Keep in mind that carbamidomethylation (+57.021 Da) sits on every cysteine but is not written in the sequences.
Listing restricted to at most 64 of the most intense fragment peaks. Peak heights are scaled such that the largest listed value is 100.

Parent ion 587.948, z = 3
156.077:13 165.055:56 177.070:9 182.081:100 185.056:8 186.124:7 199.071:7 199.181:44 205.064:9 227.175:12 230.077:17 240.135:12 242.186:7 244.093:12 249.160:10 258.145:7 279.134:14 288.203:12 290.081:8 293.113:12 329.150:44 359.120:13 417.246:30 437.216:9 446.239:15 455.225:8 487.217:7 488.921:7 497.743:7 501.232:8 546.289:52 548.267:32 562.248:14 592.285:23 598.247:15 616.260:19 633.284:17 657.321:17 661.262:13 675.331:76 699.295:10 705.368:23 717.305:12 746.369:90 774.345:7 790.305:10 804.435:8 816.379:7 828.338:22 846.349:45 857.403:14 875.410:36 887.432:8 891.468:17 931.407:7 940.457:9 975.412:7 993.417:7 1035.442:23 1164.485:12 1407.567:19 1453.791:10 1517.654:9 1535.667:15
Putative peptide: LLKNEECEAEEERL, near certain, 99%
Molecular formula: C72H120N20O29S; Explained intensity: 39%; Backbone bonds with an ion: 10 of 13; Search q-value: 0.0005; Measured neutral mass: 1760.822 Da; Residues whose order the peaks leave open: N4-E5, R13-L14
Labelled peaks: 199.181 -> a2, 227.175 -> b2, 288.203 -> y2, 417.246 -> y3, 501.232 -> int(KNEE), 546.289 -> y4, 657.321 -> y5-H2O, 675.331 -> y5, 746.369 -> y6, 857.403 -> y7-H2O, 875.410 -> y7, 887.432 -> b7, 1035.442 -> y8, 1164.485 -> y9, 1407.567 -> y11, 1517.654 -> y12-H2O, 1535.667 -> y12

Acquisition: The sample was sourced from Caenorhabditis elegans. The sample: strain: syp-4::ha(ie29); gfp::cosa-1(meIs8); genotype: HA-tagged SYP-4, GFP-tagged COSA-1; material: meiotic nuclei from germline; time: young adult (48 hours after L1); medium: peptone-enriched nematode growth medium with E. coli OP50; treatment: bait: anti-HA antibody (SYP-4::HA); extract: anti-HA immunoprecipitation, in-gel digestion. Proteolytic enzyme: chymotrypsin.